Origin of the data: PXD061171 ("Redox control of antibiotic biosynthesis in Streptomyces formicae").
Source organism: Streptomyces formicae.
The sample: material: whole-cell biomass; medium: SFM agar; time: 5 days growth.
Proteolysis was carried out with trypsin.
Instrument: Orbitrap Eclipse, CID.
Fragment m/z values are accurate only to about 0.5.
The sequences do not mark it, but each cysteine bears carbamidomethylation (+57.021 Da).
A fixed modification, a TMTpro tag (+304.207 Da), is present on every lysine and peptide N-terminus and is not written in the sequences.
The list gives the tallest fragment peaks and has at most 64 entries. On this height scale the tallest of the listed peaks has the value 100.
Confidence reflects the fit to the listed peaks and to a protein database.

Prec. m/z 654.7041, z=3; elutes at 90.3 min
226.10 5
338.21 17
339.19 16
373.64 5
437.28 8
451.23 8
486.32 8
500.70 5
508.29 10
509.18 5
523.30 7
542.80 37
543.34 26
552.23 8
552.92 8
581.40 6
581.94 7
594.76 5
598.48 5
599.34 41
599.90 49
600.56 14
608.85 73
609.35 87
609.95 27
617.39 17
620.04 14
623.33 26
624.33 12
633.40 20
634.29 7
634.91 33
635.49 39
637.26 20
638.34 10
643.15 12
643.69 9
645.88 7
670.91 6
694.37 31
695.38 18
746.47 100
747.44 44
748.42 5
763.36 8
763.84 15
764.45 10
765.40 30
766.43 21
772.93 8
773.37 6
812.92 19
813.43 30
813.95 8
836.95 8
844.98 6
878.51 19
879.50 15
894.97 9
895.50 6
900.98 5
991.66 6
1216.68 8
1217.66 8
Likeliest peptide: DAAAIPQLIAADAVYR
Confidence in the match: secure
Precursor mass error: -0.1 ppm
Share of listed intensity explained: 50%
Bond coverage: 11 of 15
Measured neutral mass: 1961.090 Da
Residues whose order the peaks leave open: D1-A4, P6-Q7
Fragment annotation:
ion	m/z
y2	338.21
y3	437.28
y4	508.29
b8^2	542.80
b9^2	599.34
y11^2	608.85
y5	623.33
y5 isotope	624.33
b4	633.40
b4 isotope	634.29
b10^2	634.91
y6	694.37
y6 isotope	695.38
b5	746.47
b5 isotope	747.44
y7	765.40
b14^2	813.43
y8	878.51
b15^2	894.97
y9	991.66
y11	1216.68